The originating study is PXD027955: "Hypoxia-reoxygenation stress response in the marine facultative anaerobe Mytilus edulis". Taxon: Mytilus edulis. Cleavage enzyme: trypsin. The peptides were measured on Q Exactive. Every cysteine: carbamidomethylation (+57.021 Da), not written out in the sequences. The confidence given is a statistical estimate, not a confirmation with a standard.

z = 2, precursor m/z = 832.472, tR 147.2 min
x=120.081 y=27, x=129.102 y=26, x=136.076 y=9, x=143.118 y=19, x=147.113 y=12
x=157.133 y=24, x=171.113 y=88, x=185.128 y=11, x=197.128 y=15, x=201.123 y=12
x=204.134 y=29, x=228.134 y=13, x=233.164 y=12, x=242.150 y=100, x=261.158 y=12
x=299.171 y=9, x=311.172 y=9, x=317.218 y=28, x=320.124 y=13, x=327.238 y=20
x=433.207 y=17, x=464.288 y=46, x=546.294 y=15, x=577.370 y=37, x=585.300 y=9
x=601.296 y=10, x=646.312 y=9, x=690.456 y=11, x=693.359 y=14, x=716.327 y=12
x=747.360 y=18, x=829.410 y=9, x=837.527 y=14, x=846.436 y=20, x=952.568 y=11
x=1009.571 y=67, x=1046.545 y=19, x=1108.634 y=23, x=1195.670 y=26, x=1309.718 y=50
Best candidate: VAAINSVGDFILFLGK [99%]
Modified residues: none
Molecular formula: C79H126N18O21
Bonds covered: 13 of 15
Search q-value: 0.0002
What each peak is: 120.08 [imm F] | 129.10 [y1-H2O] | 143.12 [a2] | 147.11 [y1] | 157.13 [int(AI-CO)] | 171.11 [b2] | 185.13 [int(AI)] | 204.13 [y2] | 228.13 [int(IN)] | 233.16 [int(FI-CO)] | 242.15 [b3] | 261.16 [int(FI)] | 299.17 [int(AIN)] | 317.22 [y3] | 320.12 [int(GDF)] | 433.21 [int(GDFI)] | 464.29 [y4] | 577.37 [y5] | 690.46 [y6] | 837.53 [y7] | 1009.57 [y9] | 1108.63 [y10] | 1195.67 [y11] | 1309.72 [y12]